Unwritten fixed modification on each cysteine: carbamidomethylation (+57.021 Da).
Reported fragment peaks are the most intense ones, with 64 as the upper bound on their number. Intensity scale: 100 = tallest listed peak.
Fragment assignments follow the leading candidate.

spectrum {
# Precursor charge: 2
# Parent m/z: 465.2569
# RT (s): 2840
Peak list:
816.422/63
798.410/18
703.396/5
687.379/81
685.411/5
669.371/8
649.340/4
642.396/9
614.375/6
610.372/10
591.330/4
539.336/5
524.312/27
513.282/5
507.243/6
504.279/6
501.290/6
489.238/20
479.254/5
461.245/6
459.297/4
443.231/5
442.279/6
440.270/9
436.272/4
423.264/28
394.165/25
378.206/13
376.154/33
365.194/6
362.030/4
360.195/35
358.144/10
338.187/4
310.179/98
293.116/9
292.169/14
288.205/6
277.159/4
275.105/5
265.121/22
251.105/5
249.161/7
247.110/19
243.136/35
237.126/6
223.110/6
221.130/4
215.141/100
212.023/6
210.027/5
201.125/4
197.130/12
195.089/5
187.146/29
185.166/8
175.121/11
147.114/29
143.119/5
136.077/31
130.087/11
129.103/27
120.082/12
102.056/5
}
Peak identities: {"147.114": "y1+ +K", "310.179": "y2+ +Y", "423.264": "y3+ +I", "524.312": "y4+ +T", "687.379": "y5+ +Y", "816.422": "y6+ +E", "243.136": "b2+ +IE", "129.103": "y1-H2O+", "130.087": "y1-NH3+", "292.169": "y2-H2O+", "669.371": "y5-H2O+", "798.410": "y6-H2O+", "489.238": "b4-H2O+", "215.141": "a2+", "378.206": "a3+", "237.126": "internal-YT-CO", "247.110": "internal-YT-H2O", "249.161": "internal-IY-CO", "265.121": "internal-YT", "275.105": "internal-EY-H2O", "277.159": "internal-IY", "293.116": "internal-EY", "376.154": "internal-EYT-H2O", "394.165": "internal-EYT", "102.056": "imm. E", "136.077": "imm. Y"}
Peptide call: IEYTIYK
Reliability: 0.99
Modifications: none
Elemental formula: C45H68N8O13
Theoretical neutral mass: 928.4906 Da
Share of listed intensity explained: 72%
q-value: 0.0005
Observed mass: 928.499 Da
Probably co-isolated: KVLCLAVAVGHVK, charge 3, m/z 465.29; its peaks: b4+ 501.290, y5+ 539.336, y6+ 610.372, b5+ 614.375, b6+ 685.411

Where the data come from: The sample was digested using trypsin. Which instrument and fragmentation? Orbitrap Fusion Lumos and HCD.